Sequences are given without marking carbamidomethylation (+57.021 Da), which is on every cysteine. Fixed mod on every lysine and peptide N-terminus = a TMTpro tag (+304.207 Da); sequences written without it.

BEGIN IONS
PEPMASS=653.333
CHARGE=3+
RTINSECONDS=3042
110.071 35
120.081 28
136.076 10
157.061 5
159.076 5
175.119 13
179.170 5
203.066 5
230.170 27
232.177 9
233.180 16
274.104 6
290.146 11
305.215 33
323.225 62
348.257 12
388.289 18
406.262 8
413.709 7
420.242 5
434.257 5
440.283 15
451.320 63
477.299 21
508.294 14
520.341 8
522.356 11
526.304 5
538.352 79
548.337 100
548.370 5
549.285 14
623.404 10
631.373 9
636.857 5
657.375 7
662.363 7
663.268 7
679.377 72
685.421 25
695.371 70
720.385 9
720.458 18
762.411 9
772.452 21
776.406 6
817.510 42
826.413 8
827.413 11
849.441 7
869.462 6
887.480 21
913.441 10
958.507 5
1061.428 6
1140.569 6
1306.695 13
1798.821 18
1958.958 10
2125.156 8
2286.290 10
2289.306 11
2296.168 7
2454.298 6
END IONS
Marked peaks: 451.32 is y1 +K, 538.35 is y2 +S, 685.42 is y3 +F, 772.45 is y4 +S, 887.48 is y5 +D, 406.26 is b1 +T, 477.30 is b2 +A, 548.34 is b3 +A, 679.38 is b4 +M, 826.41 is b5 +M[+15.9949], 913.44 is b6 +S, 869.46 is y5-18, 762.41 is b5-64, 849.44 is b6-64, 520.34 is a3, 159.08 is int SA, 203.07 is int DS, 274.10 is int SAD, 120.08 is imm F, 305.22 is cleaved tag
Top candidate: TAAMM[+15.9949]SSADSFSK, probability 0.65; else TAAM[+15.9949]MSSADSFSK, probability 0.35
Localization is not certain.
Protein match: Syntaxin-binding protein 5 (Stxbp5, Q9WU70)
Location: 1123-1135
Organism: Rattus norvegicus
Neutral mass: 1956.977 Da

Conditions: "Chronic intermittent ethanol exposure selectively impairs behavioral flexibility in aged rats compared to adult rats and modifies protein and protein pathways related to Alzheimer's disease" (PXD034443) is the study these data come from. The sample under study is from Rattus norvegicus. Conditions of this sample: material: hippocampus; time: aged (70 weeks old at start); tmt mix: ethanol gavage and water gavage rats; fraction: 3. Digest: trypsin. Instrument: Q Exactive HF.